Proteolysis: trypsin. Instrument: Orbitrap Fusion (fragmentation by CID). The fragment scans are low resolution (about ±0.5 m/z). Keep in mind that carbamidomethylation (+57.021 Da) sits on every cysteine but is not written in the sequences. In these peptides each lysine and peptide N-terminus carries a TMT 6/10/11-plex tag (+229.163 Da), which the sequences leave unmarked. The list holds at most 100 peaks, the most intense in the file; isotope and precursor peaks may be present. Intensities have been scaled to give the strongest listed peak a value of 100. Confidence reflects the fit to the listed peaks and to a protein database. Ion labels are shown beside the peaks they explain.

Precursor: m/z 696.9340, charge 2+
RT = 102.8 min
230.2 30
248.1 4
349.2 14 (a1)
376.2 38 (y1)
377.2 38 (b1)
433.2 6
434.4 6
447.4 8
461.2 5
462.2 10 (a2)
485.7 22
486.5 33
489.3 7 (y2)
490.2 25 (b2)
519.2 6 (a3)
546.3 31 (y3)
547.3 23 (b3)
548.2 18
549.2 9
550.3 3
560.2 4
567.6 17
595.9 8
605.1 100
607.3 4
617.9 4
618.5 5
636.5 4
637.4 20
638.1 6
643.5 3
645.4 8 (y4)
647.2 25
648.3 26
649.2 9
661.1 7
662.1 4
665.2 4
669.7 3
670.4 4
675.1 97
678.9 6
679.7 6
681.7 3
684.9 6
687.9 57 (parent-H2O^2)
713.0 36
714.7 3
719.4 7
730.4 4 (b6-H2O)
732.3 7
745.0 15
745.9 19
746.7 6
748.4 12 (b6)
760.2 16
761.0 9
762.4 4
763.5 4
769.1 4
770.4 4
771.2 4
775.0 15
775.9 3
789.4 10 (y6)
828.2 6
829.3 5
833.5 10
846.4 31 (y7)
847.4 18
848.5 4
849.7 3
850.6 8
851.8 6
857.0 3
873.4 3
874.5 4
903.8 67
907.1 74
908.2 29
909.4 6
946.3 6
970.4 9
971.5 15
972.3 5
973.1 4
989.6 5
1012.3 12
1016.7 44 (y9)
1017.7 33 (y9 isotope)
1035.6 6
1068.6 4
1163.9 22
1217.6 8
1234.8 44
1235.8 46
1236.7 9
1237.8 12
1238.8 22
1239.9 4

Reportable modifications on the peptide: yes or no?
Modifications to report: none.

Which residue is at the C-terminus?
It is lysine (K).

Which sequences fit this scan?
FLGGGSVGLK (firm, 99%)

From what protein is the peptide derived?
Adhesin domain-containing protein (PAPYR_3462, A0ABQ8USU1), residues 318 to 327.